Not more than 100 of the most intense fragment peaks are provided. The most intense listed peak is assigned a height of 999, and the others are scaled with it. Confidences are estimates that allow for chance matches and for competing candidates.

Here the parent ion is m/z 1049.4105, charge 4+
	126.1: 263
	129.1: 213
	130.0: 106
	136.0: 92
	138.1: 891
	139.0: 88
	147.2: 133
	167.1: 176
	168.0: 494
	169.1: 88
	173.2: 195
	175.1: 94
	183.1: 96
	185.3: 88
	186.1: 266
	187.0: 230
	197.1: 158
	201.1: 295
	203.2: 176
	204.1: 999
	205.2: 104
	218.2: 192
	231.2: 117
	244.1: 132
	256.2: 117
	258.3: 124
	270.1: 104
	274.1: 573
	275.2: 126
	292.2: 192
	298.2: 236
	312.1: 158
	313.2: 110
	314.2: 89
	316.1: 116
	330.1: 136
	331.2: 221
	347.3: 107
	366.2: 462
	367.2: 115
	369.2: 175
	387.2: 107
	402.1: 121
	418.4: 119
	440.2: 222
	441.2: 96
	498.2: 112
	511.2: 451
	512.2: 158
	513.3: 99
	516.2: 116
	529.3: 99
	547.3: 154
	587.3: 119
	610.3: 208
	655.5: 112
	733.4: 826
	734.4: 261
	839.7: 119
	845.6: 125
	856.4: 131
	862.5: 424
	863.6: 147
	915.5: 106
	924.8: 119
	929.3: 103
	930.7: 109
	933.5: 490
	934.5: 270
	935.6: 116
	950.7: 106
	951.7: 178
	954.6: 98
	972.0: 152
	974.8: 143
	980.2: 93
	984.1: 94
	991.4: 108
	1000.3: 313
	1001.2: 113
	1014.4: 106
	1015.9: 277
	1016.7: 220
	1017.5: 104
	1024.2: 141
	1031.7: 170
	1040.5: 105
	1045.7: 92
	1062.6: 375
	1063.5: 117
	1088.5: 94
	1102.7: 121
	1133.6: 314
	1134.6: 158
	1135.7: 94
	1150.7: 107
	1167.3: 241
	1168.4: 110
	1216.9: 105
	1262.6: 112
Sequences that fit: no reliable match
Precursor neutral mass: 4193.613 Da

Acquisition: This one is from Homo sapiens. The sample: material: fresh frozen brain tissue; clinical group: normal brain. Instrument for these spectra: Orbitrap Fusion Lumos. Fragment masses are of low resolution, good to about 0.5 m/z.